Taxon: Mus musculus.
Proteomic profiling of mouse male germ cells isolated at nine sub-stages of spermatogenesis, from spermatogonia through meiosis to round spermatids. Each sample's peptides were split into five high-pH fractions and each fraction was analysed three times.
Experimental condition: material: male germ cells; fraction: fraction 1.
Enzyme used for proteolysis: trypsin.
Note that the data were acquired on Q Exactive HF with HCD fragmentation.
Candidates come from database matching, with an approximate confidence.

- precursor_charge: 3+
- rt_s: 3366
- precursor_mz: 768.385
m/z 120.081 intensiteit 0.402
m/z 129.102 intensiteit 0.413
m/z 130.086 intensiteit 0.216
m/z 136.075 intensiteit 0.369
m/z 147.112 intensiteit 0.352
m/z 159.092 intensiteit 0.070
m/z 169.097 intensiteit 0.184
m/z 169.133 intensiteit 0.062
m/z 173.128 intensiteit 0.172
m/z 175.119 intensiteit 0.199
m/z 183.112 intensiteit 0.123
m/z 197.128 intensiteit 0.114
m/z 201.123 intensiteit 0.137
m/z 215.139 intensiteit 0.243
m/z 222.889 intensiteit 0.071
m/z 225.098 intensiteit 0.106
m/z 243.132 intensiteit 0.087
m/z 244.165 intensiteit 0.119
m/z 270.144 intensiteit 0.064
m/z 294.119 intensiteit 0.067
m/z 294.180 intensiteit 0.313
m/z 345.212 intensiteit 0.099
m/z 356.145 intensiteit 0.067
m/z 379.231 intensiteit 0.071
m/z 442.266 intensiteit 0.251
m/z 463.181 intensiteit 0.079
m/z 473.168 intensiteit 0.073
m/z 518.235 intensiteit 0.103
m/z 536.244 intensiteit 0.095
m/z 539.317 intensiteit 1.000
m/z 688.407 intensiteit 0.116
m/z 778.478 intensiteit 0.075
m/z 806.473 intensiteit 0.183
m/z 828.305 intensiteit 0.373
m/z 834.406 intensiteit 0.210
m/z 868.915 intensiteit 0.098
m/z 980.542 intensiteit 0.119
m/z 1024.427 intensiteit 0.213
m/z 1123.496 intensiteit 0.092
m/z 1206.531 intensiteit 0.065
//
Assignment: MPDEPEEPVVTVSSPAVPPPTK (prob. 90%)
Calculated mass: 2302.1403 Da
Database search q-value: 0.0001
Order taken from the database: M1-E4, P5-E7, P8-V9, T11-V12, P15-V17, P20-T21
Fragment matches: [(147.11, "y1 +K"), (345.21, "y3 +PT"), (442.27, "y4 +P"), (539.32, "y5 +P"), (806.47, "y8 +PAV"), (980.54, "y10 +SS"), (473.17, "b4"), (828.31, "b7 +PEE"), (1024.43, "b9 +PV"), (1123.50, "b10 +V"), (129.10, "y1-H2O"), (130.09, "y1-NH3"), (1206.53, "b11-H2O"), (169.10, "int PA"), (169.13, "int PV-CO"), (173.13, "int VT-CO"), (183.11, "int VT-H2O"), (197.13, "int PV"), (201.12, "int VT"), (294.18, "int VPP"), (356.15, "int EPE")]